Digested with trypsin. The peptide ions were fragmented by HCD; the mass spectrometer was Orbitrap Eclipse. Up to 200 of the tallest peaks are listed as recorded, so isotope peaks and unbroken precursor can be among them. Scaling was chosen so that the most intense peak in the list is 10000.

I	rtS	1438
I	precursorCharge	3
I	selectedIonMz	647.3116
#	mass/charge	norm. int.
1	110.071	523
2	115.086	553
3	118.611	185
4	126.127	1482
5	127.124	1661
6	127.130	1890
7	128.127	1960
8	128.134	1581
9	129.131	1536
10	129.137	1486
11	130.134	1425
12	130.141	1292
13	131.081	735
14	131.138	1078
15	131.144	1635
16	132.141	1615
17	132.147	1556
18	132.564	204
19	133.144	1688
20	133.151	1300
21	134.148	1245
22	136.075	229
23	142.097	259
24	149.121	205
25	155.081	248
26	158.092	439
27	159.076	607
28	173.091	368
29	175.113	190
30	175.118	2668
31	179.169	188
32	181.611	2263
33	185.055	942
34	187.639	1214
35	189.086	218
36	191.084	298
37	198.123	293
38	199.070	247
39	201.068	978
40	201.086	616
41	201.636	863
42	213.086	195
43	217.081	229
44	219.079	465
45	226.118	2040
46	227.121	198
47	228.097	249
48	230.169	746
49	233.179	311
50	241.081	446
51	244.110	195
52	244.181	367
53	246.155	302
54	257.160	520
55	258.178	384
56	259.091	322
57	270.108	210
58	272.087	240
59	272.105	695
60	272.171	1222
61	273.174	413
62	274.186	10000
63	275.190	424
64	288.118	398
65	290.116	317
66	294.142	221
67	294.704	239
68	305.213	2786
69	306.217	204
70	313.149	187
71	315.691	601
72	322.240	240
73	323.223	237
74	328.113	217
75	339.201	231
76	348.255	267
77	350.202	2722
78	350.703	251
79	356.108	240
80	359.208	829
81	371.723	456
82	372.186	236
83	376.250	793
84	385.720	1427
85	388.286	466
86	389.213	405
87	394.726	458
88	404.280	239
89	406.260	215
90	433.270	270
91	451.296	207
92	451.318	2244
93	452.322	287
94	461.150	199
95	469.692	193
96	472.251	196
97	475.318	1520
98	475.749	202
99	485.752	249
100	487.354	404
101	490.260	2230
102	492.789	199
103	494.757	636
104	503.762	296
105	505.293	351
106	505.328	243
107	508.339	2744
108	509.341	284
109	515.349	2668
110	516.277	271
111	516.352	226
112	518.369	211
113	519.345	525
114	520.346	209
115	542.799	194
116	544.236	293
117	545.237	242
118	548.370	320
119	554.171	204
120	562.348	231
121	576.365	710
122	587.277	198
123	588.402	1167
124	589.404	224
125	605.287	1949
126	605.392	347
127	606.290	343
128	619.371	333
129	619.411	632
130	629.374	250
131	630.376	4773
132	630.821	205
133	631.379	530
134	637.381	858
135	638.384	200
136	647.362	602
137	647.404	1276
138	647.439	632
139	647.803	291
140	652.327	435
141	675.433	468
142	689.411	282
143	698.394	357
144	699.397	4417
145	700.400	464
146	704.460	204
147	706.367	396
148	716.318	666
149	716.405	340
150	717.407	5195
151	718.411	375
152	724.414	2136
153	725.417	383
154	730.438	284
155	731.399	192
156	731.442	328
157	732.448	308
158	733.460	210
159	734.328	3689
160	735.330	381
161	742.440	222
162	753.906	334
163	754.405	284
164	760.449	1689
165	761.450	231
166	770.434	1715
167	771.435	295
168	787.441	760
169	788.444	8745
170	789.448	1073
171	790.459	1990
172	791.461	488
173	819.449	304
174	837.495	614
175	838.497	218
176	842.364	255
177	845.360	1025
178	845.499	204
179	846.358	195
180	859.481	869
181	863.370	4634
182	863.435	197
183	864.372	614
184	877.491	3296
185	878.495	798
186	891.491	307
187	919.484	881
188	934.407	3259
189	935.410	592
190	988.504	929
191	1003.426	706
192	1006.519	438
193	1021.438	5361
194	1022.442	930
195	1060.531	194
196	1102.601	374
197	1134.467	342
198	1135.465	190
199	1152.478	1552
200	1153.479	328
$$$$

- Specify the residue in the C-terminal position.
  R (arginine).

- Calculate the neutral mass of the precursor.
  Subtract 1.00728 from the m/z and multiply the result by 3: 1938.913 Da.

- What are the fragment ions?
  - y1 +R, 175.118
- y2 +V, 274.186
- y3 +D, 389.213
- y4 +T, 490.260
- y5 +D, 605.287
- y6 +E, 734.328
- y7 +E, 863.370
- y8 +A, 934.407
- y9 +S, 1021.438
- y10 +M, 1152.478
- b2 +[+304.2071]-PL, 515.349
- b3 +D, 630.376
- b4 +S, 717.407
- b5 +A, 788.444
- b6 +M, 919.484
- b7 +S, 1006.519
- y1-NH3, 158.092
- y2-NH3, 257.160
- y3-NH3, 372.186
- y4-H2O, 472.251
- y5-H2O, 587.277
- y5-H2O(2+), 294.142
- y6-H2O, 716.318
- y7-H2O, 845.360
- y9-H2O, 1003.426
- y10-H2O, 1134.467
- b4-H2O, 699.397
- b5-H2O, 770.434
- b7-H2O, 988.504
- a2, 487.354
- a4, 689.411
- a5, 760.449
- a6, 891.491
- int SA-CO, 131.081
- int SA, 159.076
- int AE-CO, 173.091
- int DT-CO, 189.086
- int MS-CO, 191.084
- int DT-H2O, 199.070
- int MS-H2O, 201.068
- int AE, 201.086
- int DT, 217.081
- int MS, 219.079
- int EE-H2O, 241.081
- int EE, 259.091
- int SAE-H2O, 270.108
- int SAM-H2O, 272.105
- int SAE, 288.118
- int SAM, 290.116
- int EDTD, 461.150
- tag ion, 305.213
- tag reporter, 126.127
- tag reporter, 127.124
- tag reporter, 127.130
- tag reporter, 128.127
- tag reporter, 128.134
- tag reporter, 129.131
- tag reporter, 129.137
- tag reporter, 130.134
- tag reporter, 130.141
- tag reporter, 131.138
- tag reporter, 131.144
- tag reporter, 132.141
- tag reporter, 132.147
- tag reporter, 133.144
- tag reporter, 133.151
- tag reporter, 134.148
- y2 iso1, 275.190
- tag ion iso1, 306.217
- b2 iso1, 516.352
- y5 iso1, 606.290
- b3 iso1, 631.379
- b4-H2O iso1, 700.400
- b4 iso1, 718.411
- y6 iso1, 735.330
- a5 iso1, 761.450
- b5-H2O iso1, 771.435
- b5 iso1, 789.448
- y7-H2O iso1, 846.358
- y7 iso1, 864.372
- y8 iso1, 935.410
- y9 iso1, 1022.442
- y10-H2O iso1, 1135.465
- y10 iso1, 1153.479

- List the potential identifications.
  [+304.2071]-PLDSAMSAEEDTDVR
Match confidence: 99%